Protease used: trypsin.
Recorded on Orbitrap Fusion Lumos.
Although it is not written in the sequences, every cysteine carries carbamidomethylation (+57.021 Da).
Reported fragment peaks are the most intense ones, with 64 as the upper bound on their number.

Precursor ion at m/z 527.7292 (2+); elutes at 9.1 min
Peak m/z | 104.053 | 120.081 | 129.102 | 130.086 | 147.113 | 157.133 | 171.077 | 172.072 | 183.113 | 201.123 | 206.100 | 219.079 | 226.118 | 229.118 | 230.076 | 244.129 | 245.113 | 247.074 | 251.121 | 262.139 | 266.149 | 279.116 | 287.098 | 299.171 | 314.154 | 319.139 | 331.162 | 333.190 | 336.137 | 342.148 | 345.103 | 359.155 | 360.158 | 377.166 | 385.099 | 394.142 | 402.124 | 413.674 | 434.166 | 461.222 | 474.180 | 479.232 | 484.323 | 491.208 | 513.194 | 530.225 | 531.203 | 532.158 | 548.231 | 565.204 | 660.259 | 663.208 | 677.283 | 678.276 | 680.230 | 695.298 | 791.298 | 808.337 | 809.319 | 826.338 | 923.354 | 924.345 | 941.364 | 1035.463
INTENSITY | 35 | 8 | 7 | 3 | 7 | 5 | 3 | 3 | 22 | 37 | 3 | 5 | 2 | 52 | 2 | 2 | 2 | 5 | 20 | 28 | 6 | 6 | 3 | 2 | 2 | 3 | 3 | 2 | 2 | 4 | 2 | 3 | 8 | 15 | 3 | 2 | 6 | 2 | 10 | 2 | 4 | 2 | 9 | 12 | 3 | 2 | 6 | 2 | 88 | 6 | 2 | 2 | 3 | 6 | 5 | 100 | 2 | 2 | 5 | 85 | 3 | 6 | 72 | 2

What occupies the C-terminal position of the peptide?
Lysine, K.

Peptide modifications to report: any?
None.

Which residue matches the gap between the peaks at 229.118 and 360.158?
The peaks are 131.040 apart, matching methionine (M) with residue mass 131.040.

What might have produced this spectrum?
LDMFGNDDK
Assignment confidence: near certain, 99%

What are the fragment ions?
104.053 is Imm-M, 120.081 is Imm-F, 129.102 is y1-H2O, 130.086 is y1-NH3, 147.113 is y1, 172.072 is internal GN, 201.123 is a2, 219.079 is internal DM-CO, 229.118 is b2, 230.076 is internal ND, 244.129 is y2-H2O, 245.113 is y2-NH3, 247.074 is internal DM, 251.121 is internal MF-CO, 262.139 is y2, 279.116 is internal MF, 287.098 is internal GND, 319.139 is internal FGN, 336.137 is internal MFG, 342.148 is b3-H2O, 345.103 is internal NDD, 359.155 is y3-H2O, 360.158 is b3, 377.166 is y3, 394.142 is internal DMF, 402.124 is internal GNDD, 413.674 is y7++, 434.166 is internal FGND, 474.180 is y4-NH3, 491.208 is y4, 530.225 is y5-H2O, 531.203 is y5-NH3, 548.231 is y5, 677.283 is y6-H2O, 678.276 is y6-NH3, 695.298 is y6, 809.319 is y7-NH3, 826.338 is y7, 923.354 is y8-H2O, 924.345 is y8-NH3, 941.364 is y8

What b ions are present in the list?
b2 and b3.